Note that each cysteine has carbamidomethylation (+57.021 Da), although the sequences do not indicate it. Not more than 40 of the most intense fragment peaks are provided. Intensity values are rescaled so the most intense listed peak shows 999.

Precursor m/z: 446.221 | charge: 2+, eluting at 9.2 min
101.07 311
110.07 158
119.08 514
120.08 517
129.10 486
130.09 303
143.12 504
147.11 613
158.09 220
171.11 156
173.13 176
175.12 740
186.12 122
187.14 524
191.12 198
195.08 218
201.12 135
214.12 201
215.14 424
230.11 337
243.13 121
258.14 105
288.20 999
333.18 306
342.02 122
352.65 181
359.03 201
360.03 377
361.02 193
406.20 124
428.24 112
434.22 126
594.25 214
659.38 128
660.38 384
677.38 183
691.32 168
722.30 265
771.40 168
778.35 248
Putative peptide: LSNCELR, likely
Precursor neutral mass: 890.427 Da
Explained peaks: 175.12 (y1), 288.20 (y2), 691.32 (y5), 778.35 (y6), 201.12 (b2), 158.09 (y1-NH3), 173.13 (a2)

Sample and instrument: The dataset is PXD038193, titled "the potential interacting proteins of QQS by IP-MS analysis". Species: Arabidopsis thaliana. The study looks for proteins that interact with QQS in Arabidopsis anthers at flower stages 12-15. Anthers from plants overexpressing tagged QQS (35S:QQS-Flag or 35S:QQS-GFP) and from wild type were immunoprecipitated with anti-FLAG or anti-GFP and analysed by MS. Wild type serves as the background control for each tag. Sample conditions: material: anthers; time: flower stage 12-15; genotype: QQS overexpression (35S:QQS-Flag); extract: anti-FLAG immunoprecipitation. The peptides come from proteins digested with trypsin. Instrument: LTQ, HCD.